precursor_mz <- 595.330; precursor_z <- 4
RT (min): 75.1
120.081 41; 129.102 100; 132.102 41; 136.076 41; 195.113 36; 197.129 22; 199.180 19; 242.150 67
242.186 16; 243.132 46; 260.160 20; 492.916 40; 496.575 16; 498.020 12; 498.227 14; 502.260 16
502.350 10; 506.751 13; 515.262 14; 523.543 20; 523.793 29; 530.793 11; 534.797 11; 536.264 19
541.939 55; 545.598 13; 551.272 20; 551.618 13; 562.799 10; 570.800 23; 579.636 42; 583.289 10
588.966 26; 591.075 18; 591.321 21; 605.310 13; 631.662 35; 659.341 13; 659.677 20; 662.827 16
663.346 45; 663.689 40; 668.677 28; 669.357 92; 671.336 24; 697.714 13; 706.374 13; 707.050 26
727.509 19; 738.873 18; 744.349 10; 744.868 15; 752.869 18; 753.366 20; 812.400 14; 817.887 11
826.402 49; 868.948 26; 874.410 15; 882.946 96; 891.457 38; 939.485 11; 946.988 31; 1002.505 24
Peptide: PREDRATWKSNYFLKIIQL
Posterior probability: 0.99
Modified residues: none
Formula: C110H172N30O29
Bonds covered: 11 of 18
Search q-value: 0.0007
Order not shown by the fragments: P1-D4, R5-W8, S10-N11
Fragment matches: 132.102 y1+ +L, 260.160 y2+ +Q, 727.509 y6+, 498.227 b4+, 506.751 b8++, 570.800 b9++ +K, 671.336 b11++ +SN, 752.869 b12++ +Y, 551.272 b13+++ +F, 882.946 b14++ +L, 588.966 b14+++, 946.988 b15++ +K, 631.662 b15+++, 669.357 b16+++ +I, 707.050 b17+++ +I, 242.150 y2-H2O+, 243.132 y2-NH3+, 605.310 b10-H2O++, 662.827 b11-NH3++, 744.349 b12-NH3++, 817.887 b13-NH3++, 591.075 prec-NH3++++, 242.186 internal LK, 120.081 Imm-F, 136.076 Imm-Y, 591.321 prec-NH3++++ isotope, 753.366 b12++ isotope

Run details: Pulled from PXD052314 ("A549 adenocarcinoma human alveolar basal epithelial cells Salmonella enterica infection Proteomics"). The study covers Escherichia coli and Homo sapiens. Experimental condition: strain: A549; material: cells. Keep in mind that nobody digested this sample with a protease before measuring it. Mass spectrometer: Orbitrap Exploris 480. Fragmentation method: HCD.